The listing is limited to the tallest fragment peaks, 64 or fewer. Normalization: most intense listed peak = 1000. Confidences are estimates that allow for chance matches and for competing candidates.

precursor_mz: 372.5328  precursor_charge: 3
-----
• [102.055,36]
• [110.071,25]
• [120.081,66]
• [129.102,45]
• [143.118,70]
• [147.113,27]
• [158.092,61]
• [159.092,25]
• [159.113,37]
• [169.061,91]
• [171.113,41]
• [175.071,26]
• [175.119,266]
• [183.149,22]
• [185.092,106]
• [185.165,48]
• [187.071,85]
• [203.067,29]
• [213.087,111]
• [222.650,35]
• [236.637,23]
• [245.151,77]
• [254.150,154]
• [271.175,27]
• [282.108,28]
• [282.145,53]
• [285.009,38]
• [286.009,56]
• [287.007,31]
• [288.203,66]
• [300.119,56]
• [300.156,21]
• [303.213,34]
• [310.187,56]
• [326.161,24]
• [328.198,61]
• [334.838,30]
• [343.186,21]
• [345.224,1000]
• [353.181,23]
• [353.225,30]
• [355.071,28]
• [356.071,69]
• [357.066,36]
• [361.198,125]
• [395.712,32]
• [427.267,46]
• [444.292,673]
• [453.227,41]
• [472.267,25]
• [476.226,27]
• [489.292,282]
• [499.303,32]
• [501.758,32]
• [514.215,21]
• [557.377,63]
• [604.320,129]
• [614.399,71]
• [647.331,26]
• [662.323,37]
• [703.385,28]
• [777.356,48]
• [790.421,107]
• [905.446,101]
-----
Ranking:
#1 LPDSVDWRK (confidence 99%)
Modified residues: none; Calculated mass: 1114.5771 Da; Backbone bonds with an ion: 8 of 8; Source protein: Cathepsin L (DPMN_181180, A0A9D4DFR1); Protein positions: 115-123; Neutral mass: 1114.577 Da; Cleavage: one end was not made by the enzyme; Order not fixed by the main ion series: none
Marked peaks: 129.102 is y1-H2O, 147.113 is y1, 159.092 is W immonium, 183.149 is a2, 236.637 is y3-NH3++, 245.151 is y3++, 303.213 is y2, 334.838 is y8+++, 395.712 is y6++, 453.227 is y7++, 472.267 is y3-NH3, 489.292 is y3, 501.758 is y8++, 604.320 is y4, 703.385 is y5, 790.421 is y6, 905.446 is y7

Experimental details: This sample is of Dreissena rostriformis bugensis origin. The digesting enzyme was trypsin. Instrument | Q Exactive HF-X.